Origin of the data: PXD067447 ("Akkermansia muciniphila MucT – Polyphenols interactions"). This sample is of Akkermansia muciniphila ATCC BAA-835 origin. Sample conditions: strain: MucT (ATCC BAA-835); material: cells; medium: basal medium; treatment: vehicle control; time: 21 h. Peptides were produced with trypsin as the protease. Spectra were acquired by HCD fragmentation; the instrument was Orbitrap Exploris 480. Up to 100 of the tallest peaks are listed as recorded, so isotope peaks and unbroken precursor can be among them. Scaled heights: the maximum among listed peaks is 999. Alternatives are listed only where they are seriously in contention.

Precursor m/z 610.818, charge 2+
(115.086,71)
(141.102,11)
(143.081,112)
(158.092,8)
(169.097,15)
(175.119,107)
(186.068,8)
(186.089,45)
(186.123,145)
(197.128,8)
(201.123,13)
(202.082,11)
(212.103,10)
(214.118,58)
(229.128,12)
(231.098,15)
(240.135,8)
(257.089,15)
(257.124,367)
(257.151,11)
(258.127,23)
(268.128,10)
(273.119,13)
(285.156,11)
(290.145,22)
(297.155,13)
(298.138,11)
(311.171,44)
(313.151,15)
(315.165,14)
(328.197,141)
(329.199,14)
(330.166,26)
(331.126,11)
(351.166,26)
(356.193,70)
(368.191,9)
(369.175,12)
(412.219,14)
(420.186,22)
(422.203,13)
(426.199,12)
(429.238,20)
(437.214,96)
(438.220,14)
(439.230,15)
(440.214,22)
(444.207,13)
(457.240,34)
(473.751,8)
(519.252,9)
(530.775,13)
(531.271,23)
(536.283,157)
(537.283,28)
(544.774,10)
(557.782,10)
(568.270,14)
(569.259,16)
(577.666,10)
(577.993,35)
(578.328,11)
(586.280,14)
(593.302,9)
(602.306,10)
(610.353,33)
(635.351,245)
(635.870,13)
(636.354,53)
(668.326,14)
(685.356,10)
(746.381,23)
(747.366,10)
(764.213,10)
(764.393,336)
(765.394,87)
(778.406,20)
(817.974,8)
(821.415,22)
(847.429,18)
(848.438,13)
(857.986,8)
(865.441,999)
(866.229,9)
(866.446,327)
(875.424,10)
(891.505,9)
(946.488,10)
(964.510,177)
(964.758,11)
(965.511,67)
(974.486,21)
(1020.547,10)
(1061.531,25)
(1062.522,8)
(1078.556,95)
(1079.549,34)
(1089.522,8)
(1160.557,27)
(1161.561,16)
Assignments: y1 (175.119); y2 (290.145); y3 (437.214); y4 (536.283); y5 (635.351); y6 (764.393); y7 (865.441); y8 (964.510); y9 (1078.556); b2 (143.081); b3 (257.124); b4 (356.193); b5 (457.240); b6 (586.280); b7 (685.356); y1-17 (158.092); y2-17 (273.119); y3-17 (420.186); y4-17 (519.252); y6-18 (746.381); y6-17 (747.366); y7-18 (847.429); y8-18^2 (473.751); y9-17 (1061.531); y9-18^2 (530.775); y9-17^2 (531.271); b5-18 (439.230); b5-17 (440.214); b6-18 (568.270); b6-17 (569.259); b7-17 (668.326); a2 (115.086); a3 (229.128); a4 (328.197); prec-17^2 (602.306); AN internal (186.089); NV-28 internal (186.123); VT internal (201.123); NV internal (214.118); TE internal (231.098); ANV internal (285.156); NVT-18 internal (297.155); NVT internal (315.165); VTE internal (330.166); NVTE internal (444.207); b3 13C (258.127); a4 13C (329.199); y3 13C (438.220); y4 13C (537.283); y5 13C (636.354); y6 13C (765.394); y7-18 13C (848.438); y7 13C (866.446); y8 13C (965.511)
Best hit: AANVTEVVFDR 99%
Modified residues: none
Monoisotopic mass: 1219.6197 Da
Bond coverage: 9 of 10
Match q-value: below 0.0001
Measured neutral mass: 1219.621 Da
Order taken from the database: none